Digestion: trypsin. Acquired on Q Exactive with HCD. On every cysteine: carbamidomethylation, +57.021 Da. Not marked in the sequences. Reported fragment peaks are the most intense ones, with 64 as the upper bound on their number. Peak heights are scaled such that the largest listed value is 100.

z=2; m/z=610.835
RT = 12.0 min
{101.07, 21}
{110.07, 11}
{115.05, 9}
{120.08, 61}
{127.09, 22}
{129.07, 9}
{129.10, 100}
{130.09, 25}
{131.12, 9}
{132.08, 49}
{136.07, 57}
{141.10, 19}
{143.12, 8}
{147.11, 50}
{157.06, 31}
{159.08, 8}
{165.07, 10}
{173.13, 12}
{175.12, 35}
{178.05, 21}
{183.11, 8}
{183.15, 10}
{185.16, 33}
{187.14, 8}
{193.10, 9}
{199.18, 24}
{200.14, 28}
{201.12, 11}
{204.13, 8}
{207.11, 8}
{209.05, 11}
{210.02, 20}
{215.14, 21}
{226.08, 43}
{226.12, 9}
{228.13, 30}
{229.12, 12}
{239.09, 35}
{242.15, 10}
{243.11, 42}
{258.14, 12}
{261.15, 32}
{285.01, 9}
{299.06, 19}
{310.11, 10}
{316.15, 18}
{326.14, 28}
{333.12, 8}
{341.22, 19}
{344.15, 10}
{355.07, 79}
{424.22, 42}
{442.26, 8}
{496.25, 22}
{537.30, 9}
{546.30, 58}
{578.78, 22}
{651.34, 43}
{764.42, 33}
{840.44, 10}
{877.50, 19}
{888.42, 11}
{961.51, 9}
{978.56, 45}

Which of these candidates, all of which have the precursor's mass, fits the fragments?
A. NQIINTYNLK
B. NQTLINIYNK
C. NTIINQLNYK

Which one? B, NQTLINIYNK. Matched b and y fragment ions: 4 for A, 10 for B and 4 for C.

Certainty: 99%
Peaks accounted for:
ion	m/z
immonium Q	101.07
y(1)-H2O+	129.10
y(1)-NH3+	130.09
immonium Y	136.07
y(1)+	147.11
b(2)-NH3+	226.08
b(2)+	243.11
y(2)+	261.15
b(3)-H2O+	326.14
internal LIN	341.22
b(3)+	344.15
y(3)+	424.22
internal TLIN	442.26
y(4)+	537.30
y(5)+	651.34
y(6)+	764.42
y(7)+	877.50
y(8)+	978.56